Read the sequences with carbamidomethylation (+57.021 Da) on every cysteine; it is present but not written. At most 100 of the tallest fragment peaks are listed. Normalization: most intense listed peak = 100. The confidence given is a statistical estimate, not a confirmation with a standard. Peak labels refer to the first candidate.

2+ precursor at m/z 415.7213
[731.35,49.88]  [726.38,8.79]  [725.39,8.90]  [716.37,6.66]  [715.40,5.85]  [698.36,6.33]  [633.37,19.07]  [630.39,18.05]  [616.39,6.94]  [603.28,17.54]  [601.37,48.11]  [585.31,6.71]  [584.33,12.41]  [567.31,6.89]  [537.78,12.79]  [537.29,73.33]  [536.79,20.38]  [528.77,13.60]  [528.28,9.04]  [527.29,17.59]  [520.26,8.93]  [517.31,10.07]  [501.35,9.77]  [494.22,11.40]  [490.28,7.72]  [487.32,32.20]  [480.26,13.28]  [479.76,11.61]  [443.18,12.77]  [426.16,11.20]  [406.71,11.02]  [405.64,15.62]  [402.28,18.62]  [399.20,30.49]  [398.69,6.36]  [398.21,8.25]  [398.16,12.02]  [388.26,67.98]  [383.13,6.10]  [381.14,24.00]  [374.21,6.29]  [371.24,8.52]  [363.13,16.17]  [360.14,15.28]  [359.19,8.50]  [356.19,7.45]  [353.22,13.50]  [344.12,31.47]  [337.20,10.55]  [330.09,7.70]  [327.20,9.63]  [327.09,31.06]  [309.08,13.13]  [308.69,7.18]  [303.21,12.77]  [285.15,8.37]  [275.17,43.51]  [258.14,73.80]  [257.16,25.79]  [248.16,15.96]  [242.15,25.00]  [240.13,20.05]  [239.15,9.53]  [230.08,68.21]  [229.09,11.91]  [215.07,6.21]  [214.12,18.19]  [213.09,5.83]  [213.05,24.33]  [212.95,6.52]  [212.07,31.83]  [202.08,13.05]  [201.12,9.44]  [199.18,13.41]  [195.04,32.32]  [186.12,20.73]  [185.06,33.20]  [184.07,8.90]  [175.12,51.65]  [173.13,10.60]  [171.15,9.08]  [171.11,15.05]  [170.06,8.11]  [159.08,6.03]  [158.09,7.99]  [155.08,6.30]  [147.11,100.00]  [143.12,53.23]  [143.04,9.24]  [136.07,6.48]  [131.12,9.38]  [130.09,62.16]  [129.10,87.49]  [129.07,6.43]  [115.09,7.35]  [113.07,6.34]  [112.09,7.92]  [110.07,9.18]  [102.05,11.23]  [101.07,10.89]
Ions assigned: 147.11 is y(1) | 275.17 is y(2) | 388.26 is y(3) | 487.32 is y(4) | 601.37 is y(5) | 230.08 is b(2) | 344.12 is b(3) | 443.18 is b(4) | 129.10 is y(1)-H2O | 130.09 is y(1)-NH3 | 257.16 is y(2)-H2O | 258.14 is y(2)-NH3 | 584.33 is y(5)-NH3 | 212.07 is b(2)-H2O | 213.05 is b(2)-NH3 | 327.09 is b(3)-NH3 | 426.16 is b(4)-NH3 | 202.08 is a(2) | 327.20 is internal NVL | 101.07 is imm(Q)
Proposed sequence: DNNVLQK [0.99]
Error: -1.6 ppm | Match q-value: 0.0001

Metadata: Taxon: Mus musculus. Conditions of this sample: genotype: wild type; material: skeletal muscle; extract: integral membrane fraction (carbonate-extracted); time: adult. The proteins had been digested by trypsin.